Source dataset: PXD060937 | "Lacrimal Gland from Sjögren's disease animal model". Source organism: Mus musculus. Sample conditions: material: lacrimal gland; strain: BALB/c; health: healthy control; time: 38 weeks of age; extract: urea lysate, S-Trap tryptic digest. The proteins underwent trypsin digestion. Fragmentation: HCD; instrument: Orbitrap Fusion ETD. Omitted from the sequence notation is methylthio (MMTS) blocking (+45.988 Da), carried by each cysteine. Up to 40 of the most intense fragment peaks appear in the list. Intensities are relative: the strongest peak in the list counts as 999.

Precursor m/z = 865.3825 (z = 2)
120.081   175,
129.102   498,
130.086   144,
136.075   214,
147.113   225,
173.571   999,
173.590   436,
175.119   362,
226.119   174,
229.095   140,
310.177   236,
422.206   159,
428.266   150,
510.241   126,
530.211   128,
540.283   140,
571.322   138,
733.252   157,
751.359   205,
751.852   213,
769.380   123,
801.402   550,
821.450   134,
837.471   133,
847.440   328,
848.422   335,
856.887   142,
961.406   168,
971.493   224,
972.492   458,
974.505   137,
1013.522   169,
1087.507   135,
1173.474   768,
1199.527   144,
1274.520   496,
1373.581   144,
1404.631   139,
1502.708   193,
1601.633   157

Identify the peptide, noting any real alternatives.
#1 KNNVTPDMMEEMYK | confident

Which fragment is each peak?
1173.474 is y(9), 129.102 is y(1)-H2O, 1274.520 is y(10), 310.177 is y(2), 147.113 is y(1), 136.075 is imm Y, 751.359 is b(7)-H2O, 226.119 is b(2)-NH3, 733.252 is internal PDMMEE, 1601.633 is y(13), 130.086 is y(1)-NH3, 1373.581 is y(11), 540.283 is b(5)-NH3, 769.380 is b(7)